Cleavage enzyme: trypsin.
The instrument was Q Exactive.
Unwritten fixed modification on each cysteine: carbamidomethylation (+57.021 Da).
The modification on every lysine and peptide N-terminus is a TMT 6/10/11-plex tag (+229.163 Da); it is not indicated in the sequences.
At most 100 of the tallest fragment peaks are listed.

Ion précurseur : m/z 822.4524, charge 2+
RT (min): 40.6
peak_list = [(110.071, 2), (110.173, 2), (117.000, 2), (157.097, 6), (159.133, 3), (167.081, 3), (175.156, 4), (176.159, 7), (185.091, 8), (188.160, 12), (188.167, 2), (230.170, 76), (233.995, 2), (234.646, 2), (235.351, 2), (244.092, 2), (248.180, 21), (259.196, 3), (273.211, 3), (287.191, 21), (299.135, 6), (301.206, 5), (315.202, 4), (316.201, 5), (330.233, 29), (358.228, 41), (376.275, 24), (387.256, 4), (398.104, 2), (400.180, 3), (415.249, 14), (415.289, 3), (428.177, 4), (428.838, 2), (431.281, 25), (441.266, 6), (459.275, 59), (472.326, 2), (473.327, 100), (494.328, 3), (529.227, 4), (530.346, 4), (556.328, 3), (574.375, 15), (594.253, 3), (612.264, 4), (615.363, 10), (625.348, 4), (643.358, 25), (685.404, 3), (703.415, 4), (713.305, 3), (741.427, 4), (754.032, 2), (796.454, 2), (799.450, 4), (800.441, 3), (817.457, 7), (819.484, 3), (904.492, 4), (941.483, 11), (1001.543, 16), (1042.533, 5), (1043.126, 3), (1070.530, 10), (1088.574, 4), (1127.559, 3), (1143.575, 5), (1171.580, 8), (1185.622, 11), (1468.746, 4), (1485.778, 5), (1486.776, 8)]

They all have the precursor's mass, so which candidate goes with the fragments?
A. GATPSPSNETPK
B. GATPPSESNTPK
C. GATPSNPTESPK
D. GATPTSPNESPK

A, sequence GATPSPSNETPK. The matched b and y ions number 17 for A, 12 for B, 11 for C and 9 for D.

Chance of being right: 99%
Annotation: 473.33 -> y2 | 230.17 -> cleaved tag | 459.28 -> b3 | 358.23 -> b2 | 330.23 -> a2 | 643.36 -> b5 | 431.28 -> a3 | 376.28 -> y1 | 287.19 -> b1 | 1001.54 -> y7 | 574.38 -> y3 | 1185.62 -> y9 | 941.48 -> b8 | 615.36 -> a5 | 1070.53 -> b9 | 1171.58 -> b10 | 185.09 -> int PS | 817.46 -> y5 | 157.10 -> int PS-CO | 299.14 -> int PSN | 441.27 -> b3-H2O | 1143.58 -> a10 | 1042.53 -> a9 | 625.35 -> b5-H2O | 799.45 -> y5-H2O | 529.23 -> int PSNET | 703.42 -> y4 | 904.49 -> y6 | 612.26 -> int PSPSNE | 1088.57 -> y8 | 428.18 -> int PSNE | 685.40 -> y4-H2O | 167.08 -> int PS-H2O | 259.20 -> a1 | 556.33 -> b4 | 244.09 -> int NE